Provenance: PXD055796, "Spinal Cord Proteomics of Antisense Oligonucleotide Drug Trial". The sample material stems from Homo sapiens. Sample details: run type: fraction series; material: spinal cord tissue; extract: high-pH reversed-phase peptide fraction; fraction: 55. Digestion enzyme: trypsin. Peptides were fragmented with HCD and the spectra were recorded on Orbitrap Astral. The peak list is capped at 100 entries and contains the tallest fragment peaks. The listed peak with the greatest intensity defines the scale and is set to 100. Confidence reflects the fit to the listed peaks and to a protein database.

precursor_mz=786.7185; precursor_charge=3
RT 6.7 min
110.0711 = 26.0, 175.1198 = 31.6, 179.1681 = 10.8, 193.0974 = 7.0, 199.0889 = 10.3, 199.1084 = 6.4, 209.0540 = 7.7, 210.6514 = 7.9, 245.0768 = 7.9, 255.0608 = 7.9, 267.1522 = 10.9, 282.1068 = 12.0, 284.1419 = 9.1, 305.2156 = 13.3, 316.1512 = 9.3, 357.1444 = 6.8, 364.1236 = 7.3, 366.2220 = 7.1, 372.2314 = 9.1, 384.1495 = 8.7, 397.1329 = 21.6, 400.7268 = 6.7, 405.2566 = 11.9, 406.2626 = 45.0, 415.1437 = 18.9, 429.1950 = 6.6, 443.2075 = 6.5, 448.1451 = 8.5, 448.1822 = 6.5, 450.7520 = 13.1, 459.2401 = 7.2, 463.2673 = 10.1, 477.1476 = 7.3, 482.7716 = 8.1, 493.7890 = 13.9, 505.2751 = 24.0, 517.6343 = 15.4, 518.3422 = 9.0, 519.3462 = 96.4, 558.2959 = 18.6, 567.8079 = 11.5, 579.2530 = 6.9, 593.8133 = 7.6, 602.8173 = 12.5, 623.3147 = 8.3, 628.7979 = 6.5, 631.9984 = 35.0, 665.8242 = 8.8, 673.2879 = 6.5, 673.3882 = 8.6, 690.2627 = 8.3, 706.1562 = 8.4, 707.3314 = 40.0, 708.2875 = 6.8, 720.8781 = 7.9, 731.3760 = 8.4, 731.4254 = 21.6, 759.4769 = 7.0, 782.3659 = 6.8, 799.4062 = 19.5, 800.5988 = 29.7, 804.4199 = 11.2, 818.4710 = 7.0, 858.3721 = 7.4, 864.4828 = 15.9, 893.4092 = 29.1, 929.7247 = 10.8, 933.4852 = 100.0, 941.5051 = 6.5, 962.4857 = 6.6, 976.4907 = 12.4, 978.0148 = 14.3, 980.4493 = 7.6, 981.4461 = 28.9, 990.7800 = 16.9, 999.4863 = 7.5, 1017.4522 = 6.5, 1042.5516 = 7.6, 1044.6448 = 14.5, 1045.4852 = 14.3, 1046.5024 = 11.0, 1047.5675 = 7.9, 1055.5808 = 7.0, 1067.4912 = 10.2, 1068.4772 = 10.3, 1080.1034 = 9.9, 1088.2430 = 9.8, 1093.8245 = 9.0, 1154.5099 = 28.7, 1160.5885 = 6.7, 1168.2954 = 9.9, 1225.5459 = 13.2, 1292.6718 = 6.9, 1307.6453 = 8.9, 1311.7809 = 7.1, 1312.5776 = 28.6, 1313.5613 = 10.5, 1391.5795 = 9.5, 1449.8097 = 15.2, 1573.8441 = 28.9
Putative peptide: [TMTpro]-TIPDSDISASSSWSDSTAAR
Chance of being right: 99%
Modifications: a TMTpro tag on the N-terminus
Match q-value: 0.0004
From protein: Epithelial discoidin domain-containing receptor 1 (DDR1, Q08345)
Position in protein: 41-60
Protein's organism: Homo sapiens
Fragment matches:
| m/z | ion |
|---|---|
| 175.1198 | y1 |
| 505.2751 | y5 |
| 707.3314 | y7 |
| 893.4092 | y8 |
| 980.4493 | y9 |
| 1154.5099 | y11 |
| 1225.5459 | y12 |
| 1312.5776 | y13 |
| 406.2626 | b1 |
| 519.3462 | b2 |
| 731.4254 | b4 |
| 933.4852 | b6 |
| 316.1512 | int SDI |
| 415.1437 | int PDSD |
| 448.1822 | int SSSW |
| 305.2156 | whole tag |